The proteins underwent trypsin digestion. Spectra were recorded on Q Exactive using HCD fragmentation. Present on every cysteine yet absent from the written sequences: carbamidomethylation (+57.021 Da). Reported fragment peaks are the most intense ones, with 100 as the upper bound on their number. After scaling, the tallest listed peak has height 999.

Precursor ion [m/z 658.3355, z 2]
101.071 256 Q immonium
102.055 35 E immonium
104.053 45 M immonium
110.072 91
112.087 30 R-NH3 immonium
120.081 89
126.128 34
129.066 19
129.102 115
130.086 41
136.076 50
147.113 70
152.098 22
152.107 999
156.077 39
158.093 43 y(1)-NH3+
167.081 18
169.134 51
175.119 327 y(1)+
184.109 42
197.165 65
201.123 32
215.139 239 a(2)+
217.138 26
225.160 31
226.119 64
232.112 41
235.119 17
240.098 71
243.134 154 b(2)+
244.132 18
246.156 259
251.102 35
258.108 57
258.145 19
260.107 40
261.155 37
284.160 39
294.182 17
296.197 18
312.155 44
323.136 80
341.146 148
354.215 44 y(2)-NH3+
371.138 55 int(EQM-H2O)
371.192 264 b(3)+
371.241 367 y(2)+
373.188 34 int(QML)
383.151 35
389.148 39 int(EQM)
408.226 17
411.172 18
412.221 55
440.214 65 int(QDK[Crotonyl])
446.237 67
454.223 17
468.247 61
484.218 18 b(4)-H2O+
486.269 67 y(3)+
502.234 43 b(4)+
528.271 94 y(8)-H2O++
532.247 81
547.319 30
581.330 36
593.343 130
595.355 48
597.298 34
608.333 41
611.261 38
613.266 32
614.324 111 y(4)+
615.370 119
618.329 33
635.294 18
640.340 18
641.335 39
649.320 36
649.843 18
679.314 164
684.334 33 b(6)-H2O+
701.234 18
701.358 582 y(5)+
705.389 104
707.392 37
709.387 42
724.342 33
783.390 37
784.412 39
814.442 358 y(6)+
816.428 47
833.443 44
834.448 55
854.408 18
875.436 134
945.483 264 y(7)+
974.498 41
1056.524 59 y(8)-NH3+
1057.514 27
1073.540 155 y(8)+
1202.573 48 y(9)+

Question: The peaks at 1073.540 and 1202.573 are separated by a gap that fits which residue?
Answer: The two peaks differ by 129.033; this matches glutamate (E), residue mass 129.043.

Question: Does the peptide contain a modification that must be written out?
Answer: Yes, the following: crotonylation on K9.

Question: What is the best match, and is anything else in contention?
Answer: IEQMLSQDK[Crotonyl]R, firm

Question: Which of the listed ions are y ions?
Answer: y1, y2, y3, y4, y5, y6, y7, y8 and y9.

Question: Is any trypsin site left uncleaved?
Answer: No, none.

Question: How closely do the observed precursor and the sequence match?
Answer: The theoretical value, m/z 658.3374, yields a relative error of -2.8 ppm.